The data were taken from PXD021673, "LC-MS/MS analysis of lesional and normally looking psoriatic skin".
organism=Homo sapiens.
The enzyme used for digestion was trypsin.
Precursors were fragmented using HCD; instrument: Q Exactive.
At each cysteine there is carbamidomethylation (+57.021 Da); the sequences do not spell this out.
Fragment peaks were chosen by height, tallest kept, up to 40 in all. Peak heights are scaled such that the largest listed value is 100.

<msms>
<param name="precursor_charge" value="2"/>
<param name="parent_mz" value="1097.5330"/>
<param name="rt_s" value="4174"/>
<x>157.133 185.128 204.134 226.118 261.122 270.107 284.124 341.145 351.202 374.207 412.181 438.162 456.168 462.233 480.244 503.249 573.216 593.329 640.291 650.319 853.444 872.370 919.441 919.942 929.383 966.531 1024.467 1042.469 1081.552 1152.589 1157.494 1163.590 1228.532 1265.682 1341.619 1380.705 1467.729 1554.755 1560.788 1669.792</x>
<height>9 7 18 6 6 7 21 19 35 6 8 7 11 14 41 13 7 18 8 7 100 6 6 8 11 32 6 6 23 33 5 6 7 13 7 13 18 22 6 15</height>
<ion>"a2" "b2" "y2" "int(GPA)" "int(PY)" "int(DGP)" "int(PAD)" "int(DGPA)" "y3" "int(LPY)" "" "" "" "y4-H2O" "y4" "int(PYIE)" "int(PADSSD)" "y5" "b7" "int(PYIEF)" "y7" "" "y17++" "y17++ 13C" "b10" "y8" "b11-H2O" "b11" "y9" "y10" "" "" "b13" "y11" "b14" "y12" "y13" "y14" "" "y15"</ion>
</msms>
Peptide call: ALDGPADSSDLADLPYIEFGK (prob. 99%)
Mods: none; Molecular formula: C98H148N22O35; Monoisotopic mass: 2193.0477 Da; Mass error: +1.7 ppm; Explained intensity: 92%; Backbone bonds with an ion: 15 of 20; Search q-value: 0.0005; From protein: Collagen alpha-6(VI) chain (COL6A6, A6NMZ7); Position in protein: 1332-1352; Taxon: Homo sapiens; Neutral mass: 2193.051 Da; Termini: one end was not made by the enzyme; Residues the ladder does not order: A1-L2, D3-G4, P5-A6, P15-Y16, G20-K21